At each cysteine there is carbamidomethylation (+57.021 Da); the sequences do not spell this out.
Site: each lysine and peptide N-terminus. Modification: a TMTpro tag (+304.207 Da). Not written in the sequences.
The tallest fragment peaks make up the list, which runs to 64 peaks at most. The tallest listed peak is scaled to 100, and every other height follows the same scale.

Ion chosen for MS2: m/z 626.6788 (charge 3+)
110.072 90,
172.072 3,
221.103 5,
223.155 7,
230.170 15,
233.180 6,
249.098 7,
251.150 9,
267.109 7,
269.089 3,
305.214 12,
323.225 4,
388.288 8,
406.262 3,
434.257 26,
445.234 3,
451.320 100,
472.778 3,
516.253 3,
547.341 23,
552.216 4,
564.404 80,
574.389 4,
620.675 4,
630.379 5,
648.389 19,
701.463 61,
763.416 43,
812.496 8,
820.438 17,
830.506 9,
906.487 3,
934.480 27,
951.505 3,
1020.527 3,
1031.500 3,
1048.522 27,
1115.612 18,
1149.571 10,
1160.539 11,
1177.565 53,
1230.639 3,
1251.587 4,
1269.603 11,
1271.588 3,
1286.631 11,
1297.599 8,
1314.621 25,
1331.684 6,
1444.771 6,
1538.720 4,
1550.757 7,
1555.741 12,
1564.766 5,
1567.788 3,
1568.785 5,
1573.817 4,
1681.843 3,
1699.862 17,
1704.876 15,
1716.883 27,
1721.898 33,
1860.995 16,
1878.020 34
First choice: ELTDGNNEHLK (0.99)
Formula: C68[13C]14H134N18[15N]4O27
Theoretical neutral mass: 1877.0140 Da
Precursor error: +0.3 ppm
Cleavages seen: 10 of 10
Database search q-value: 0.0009
Protein match: Vesicular integral-membrane protein VIP36 (LMAN2, A0A9F2NP06)
Residues: 23-33
Organism: Python bivittatus
Measured neutral mass: 1877.015 Da
Peptide ends: one end was not made by the enzyme
Stretches of unproven order: none
Annotation:
110.072	immonium H
172.072	int GN
223.155	int HL-CO
249.098	int EH-H2O
251.150	int HL
267.109	int EH
305.214	cleaved tag
406.262	a1
434.257	b1
451.320	y1
472.778	y5²⁺
547.341	b2
564.404	y2
620.675	prec-H2O³⁺
630.379	b3-H2O
648.389	b3
701.463	y3
763.416	b4
812.496	y4-H2O
820.438	b5
830.506	y4
906.487	a6
934.480	b6
1020.527	a7
1031.500	b7-NH3
1048.522	b7
1115.612	y7
1149.571	a8
1160.539	b8-NH3
1177.565	b8
1230.639	y8
1286.631	a9
1297.599	b9-NH3
1314.621	b9
1331.684	y9
1444.771	y10
1878.020	prec

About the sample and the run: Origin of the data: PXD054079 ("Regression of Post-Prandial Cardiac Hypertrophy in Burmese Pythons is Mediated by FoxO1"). The sample was obtained from Python bivittatus. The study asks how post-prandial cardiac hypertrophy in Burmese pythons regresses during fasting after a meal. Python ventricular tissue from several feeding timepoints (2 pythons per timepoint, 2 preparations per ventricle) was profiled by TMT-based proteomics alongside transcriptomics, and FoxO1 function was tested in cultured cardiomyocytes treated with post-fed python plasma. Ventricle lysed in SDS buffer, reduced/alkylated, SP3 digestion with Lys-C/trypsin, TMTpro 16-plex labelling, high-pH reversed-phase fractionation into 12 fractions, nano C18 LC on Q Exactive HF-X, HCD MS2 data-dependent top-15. Recorded for this sample: material: heart ventricle tissue; mixed: pooled feeding timepoints (TMT multiplex). Cleaved with trypsin. Instrument: Q Exactive HF-X. These are deconvoluted peaks, so an ion of higher charge, the precursor included, can appear at its 1+ m/z.